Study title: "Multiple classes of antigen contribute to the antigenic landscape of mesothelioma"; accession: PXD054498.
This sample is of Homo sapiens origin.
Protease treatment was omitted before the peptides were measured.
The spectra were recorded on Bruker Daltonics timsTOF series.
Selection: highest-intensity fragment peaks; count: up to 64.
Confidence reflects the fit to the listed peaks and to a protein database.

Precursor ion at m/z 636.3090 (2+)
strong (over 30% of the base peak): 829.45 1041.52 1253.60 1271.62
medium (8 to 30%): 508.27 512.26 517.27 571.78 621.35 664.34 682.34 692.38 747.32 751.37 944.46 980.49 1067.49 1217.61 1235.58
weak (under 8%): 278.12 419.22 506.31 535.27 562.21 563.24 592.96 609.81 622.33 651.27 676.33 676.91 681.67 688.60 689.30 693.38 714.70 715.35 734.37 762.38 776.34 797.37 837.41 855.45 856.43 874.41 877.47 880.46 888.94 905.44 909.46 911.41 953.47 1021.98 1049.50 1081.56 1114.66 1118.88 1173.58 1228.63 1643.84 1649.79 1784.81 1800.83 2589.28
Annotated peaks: y3 at 508.27, y8-18^2 at 512.26, b5-18 at 562.21, y9^2 at 571.78, y4 at 621.35, b6 at 651.27, y5 at 692.38, y5 iso1 at 693.38, y6 at 829.45, b8 at 911.41, y7 at 944.46, y8 at 1041.52, b9-18 at 1049.50, precursor at 1271.62
Best match: ETPDHAIFRW (0.99)
Modified residues: none
Formula: C59H82N16O16
Calculated mass: 1270.6095 Da
Explained intensity: 48%
Backbone bonds with an ion: 8 of 9
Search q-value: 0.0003
Protein: Adipocyte enhancer-binding protein 1 (AEBP1, Q8IUX7)
Residues: 805-814
Species: Homo sapiens
Observed mass: 1270.603 Da
Residues whose order the peaks leave open: R9-W10